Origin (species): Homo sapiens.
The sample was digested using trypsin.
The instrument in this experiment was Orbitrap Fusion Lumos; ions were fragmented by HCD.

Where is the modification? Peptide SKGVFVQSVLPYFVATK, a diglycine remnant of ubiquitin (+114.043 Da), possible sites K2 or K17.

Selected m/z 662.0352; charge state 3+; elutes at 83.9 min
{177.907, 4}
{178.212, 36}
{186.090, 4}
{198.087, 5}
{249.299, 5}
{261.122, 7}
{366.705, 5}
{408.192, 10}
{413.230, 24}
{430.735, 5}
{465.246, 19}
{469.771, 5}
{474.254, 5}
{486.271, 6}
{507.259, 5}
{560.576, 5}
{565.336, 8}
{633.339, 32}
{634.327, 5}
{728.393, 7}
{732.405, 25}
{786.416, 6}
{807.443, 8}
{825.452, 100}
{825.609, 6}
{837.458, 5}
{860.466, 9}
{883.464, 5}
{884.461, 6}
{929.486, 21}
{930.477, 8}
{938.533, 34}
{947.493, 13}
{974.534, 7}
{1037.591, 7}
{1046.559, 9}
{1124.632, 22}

K2 is the modified position, so the peptide reads SK[GG]GVFVQSVLPYFVATK. Evidence: b5 at 633.339, y7 at 825.452 and y8 at 938.533. Fits K2. Does not fit K17.

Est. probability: 0.99
Ion assignments:
| m/z | ion |
|---|---|
| 261.122 | int(PY) |
| 366.705 | b6++ |
| 408.192 | int(PYF) |
| 413.230 | y7++ |
| 430.735 | b7++ |
| 465.246 | b8-H2O++ |
| 469.771 | y8++ |
| 474.254 | b8++ |
| 486.271 | b4 |
| 507.259 | int(PYFV) |
| 565.336 | y5 |
| 633.339 | b5 |
| 728.393 | y6 |
| 732.405 | b6 |
| 807.443 | y7-H2O |
| 825.452 | y7 |
| 860.466 | b7 |
| 929.486 | b8-H2O |
| 930.477 | b8-NH3 |
| 938.533 | y8 |
| 947.493 | b8 |
| 1037.591 | y9 |
| 1046.559 | b9 |
| 1124.632 | y10 |